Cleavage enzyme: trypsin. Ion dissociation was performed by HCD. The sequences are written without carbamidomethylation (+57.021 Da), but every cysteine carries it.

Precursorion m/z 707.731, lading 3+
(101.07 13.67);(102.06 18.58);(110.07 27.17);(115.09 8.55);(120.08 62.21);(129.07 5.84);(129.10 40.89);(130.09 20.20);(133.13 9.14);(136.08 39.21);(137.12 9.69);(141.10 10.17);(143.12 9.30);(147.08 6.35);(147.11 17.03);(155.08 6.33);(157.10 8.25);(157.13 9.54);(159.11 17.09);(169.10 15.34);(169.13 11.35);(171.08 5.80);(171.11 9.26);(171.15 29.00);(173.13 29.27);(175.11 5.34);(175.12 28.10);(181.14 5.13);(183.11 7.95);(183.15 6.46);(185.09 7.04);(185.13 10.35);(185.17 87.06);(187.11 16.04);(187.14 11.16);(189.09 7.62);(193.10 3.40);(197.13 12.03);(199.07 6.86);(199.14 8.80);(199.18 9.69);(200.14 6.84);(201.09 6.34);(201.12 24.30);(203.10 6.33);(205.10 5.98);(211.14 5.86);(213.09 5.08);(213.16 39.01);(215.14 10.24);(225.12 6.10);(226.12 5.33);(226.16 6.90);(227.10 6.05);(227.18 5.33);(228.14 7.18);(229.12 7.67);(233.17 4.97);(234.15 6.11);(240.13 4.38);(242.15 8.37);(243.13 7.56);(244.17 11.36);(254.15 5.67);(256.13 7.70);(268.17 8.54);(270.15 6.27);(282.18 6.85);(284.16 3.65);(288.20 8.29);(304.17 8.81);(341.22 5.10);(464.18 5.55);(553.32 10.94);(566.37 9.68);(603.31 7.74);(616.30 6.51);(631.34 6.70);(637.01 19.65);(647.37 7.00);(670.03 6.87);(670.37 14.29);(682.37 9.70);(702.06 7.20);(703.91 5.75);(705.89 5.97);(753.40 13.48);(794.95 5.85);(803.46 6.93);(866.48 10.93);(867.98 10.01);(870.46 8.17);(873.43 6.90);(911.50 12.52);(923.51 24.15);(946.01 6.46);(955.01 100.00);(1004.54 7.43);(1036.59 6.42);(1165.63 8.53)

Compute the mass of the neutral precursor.
(m/z − 1.00728) × 3 = 2120.171 Da.

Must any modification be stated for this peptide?
No modifications to list.

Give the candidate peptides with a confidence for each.
LVSSEQALKELGLAEHQLR [0.99]

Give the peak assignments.
101.07 → immonium Q
102.06 → immonium E
110.07 → immonium H
175.12 → y1
185.17 → a2
213.16 → b2
242.15 → GLA internal
282.18 → b3-H2O
288.20 → y2
553.32 → y4
637.01 → y17 3+
647.37 → y11 2+
670.03 → y18 3+
670.37 → y18 3+ iso1
682.37 → y5
702.06 → p-NH3 3+
703.91 → y12 2+
753.40 → y6
794.95 → y14-NH3 2+
803.46 → y14 2+
866.48 → y7
867.98 → y15 2+
911.50 → y16 2+
923.51 → y8
946.01 → y17-H2O 2+
955.01 → y17 2+
1004.54 → y18 2+
1036.59 → y9
1165.63 → y10